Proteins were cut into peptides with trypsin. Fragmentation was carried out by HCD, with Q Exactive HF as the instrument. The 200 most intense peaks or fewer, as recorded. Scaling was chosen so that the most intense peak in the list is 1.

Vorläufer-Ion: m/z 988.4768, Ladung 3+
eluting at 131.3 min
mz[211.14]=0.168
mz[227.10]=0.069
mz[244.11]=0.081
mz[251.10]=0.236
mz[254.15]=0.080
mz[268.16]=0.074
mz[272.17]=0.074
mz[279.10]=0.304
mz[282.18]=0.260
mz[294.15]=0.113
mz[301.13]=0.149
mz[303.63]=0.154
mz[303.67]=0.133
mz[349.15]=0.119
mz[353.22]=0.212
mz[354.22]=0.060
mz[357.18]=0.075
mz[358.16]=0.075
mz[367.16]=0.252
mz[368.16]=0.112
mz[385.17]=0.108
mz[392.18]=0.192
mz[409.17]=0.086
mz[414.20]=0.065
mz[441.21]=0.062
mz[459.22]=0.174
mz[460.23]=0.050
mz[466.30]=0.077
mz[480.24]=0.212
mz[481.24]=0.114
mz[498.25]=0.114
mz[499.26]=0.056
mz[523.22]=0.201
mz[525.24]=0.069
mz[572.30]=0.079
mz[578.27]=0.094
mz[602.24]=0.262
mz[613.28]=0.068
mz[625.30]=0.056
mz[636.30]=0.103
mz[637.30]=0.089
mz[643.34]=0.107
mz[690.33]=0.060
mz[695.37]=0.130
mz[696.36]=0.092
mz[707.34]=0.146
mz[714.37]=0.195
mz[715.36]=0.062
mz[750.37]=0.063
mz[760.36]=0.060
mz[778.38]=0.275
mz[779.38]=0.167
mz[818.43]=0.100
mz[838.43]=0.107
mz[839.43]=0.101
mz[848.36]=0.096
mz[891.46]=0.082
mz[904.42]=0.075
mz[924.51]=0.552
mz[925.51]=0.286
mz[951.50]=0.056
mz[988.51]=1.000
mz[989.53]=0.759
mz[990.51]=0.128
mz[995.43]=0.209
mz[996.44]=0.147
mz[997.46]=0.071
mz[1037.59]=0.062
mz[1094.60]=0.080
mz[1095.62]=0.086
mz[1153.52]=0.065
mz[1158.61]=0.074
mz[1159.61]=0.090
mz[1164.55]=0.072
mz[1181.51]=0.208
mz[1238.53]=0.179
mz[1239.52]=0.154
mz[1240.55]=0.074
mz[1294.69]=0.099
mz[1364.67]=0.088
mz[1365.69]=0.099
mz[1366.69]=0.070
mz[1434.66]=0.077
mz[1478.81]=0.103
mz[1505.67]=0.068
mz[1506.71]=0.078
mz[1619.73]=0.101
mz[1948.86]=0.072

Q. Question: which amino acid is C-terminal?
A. Lysine, symbol K.

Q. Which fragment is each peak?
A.
| m/z | ion |
|---|---|
| 294.15 | y2 |
| 409.17 | y3 |
| 636.30 | y5 |
| 707.34 | y6 |
| 778.38 | y7 |
| 891.46 | y8 |
| 1158.61 | y11 |
| 279.10 | b2 |
| 392.18 | b3 |
| 523.22 | b4 |
| 848.36 | b7 |
| 995.43 | b8 |
| 1181.51 | b9 |
| 1238.53 | b10 |
| 1434.66 | b12 |
| 1505.67 | b13 |
| 1619.73 | b14 |
| 1164.55 | b21²⁺ |
| 459.22 | y4-CH4SO |
| 572.30 | y5-CH4SO |
| 643.34 | y6-CH4SO |
| 714.37 | y7-CH4SO |
| 760.36 | y7-H2O |
| 924.51 | y9-CH4SO |
| 1037.59 | y10-CH4SO |
| 251.10 | a2 |
| 1153.52 | a9 |
| 254.15 | internal GPV |
| 268.16 | internal PVA |
| 282.18 | internal PIA |
| 353.22 | internal PIAA |
| 414.20 | internal AIND |
| 466.30 | internal PIAAI |
| 625.30 | internal PVANWG |
| 925.51 | y9-CH4SO+i |
| 996.44 | b8+i |
| 1159.61 | y11+i |
| 1239.52 | b10+i |

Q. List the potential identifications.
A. DYLMSTHFWGPVANWGLPIAAINDM[Oxidation]K, probability 99%

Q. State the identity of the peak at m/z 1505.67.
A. It is b13 at m/z 1505.67: the first 13 residues (DYLMSTHFWGPVA), charge 1+.

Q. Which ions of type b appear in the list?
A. b2, b3, b4, b7, b8, b9, b10, b12, b13, b14 and b21.

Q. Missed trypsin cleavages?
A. Zero.

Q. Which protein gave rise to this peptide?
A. Mitochondrial pyruvate carrier 1 (MPC1, Q9Y5U8, Homo sapiens), residues 20 to 45.